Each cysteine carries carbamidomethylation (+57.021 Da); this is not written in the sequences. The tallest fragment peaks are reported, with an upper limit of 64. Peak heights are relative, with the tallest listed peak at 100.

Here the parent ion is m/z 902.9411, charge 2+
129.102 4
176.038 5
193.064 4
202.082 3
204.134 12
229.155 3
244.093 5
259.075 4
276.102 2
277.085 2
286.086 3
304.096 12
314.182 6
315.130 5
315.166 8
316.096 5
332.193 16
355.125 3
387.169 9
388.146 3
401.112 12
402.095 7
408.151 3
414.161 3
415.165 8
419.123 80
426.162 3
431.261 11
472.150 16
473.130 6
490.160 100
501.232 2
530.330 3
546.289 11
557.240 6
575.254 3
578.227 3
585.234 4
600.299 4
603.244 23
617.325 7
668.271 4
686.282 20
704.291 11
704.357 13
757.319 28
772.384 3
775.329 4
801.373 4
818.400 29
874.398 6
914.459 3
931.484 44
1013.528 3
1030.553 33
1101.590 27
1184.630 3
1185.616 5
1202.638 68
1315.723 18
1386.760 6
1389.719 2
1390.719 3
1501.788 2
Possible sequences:
- (+27.99)-M(+15.99)QDAITAVINSADVQGK, probability 85%
- another sequence or form, probability 15%
Modified residues: formylation on the N-terminus and oxidation on M1
Theoretical neutral mass: 1803.8673 Da
From protein: Allophycocyanin beta chain (apcB, Q01952)
Position in protein: 1-17
Species: Synechocystis sp.
Precursor neutral mass: 1803.868 Da
Order not fixed by the main ion series: G16-K17
Ions assigned:
129.102 4 y1-18
176.038 5 b1
193.064 4 ?
202.082 3 int(NS)
204.134 12 y2
229.155 3 ?
244.093 5 int(QD)
259.075 4 ?
276.102 2 a2
277.085 2 ?
286.086 3 b2-18
304.096 12 b2
314.182 6 y3-18
315.130 5 int(QDA)
315.166 8 y3-17
316.096 5 ?
332.193 16 y3
355.125 3 b3-64
387.169 9 ?
388.146 3 int(NSAD)
401.112 12 b3-18
402.095 7 b3-17
408.151 3 ?
414.161 3 ?
415.165 8 ?
419.123 80 b3
426.162 3 b4-64
431.261 11 y4
472.150 16 b4-18
473.130 6 b4-17
490.160 100 b4
501.232 2 ?
530.330 3 ?
546.289 11 y5
557.240 6 ?
575.254 3 ?
578.227 3 ?
585.234 4 b5-18
600.299 4 y6-17
603.244 23 b5
617.325 7 y6
668.271 4 ?
686.282 20 b6-18
704.291 11 b6
704.357 13 y7
757.319 28 b7-18
772.384 3 ?
775.329 4 b7
801.373 4 y8-17
818.400 29 y8
874.398 6 b8
914.459 3 y9-17
931.484 44 y9
1013.528 3 y10-17
1030.553 33 y10
1101.590 27 y11
1184.630 3 y12-18
1185.616 5 y12-17
1202.638 68 y12
1315.723 18 y13
1386.760 6 y14
1389.719 2 ?
1390.719 3 ?
1501.788 2 y15

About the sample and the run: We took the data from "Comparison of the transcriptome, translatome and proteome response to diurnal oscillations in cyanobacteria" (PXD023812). In terms of species, the sample is from Synechocystis sp. PCC 6803 substr. GT-I. Experimental condition: strain: PCC 6803 substrain GT-I; material: cells; medium: BG-11; setting: turbidostat photobioreactor, artificial day-night light regime, 7% CO2. The digesting enzyme was trypsin. Spectra were recorded on Q Exactive HF using HCD fragmentation.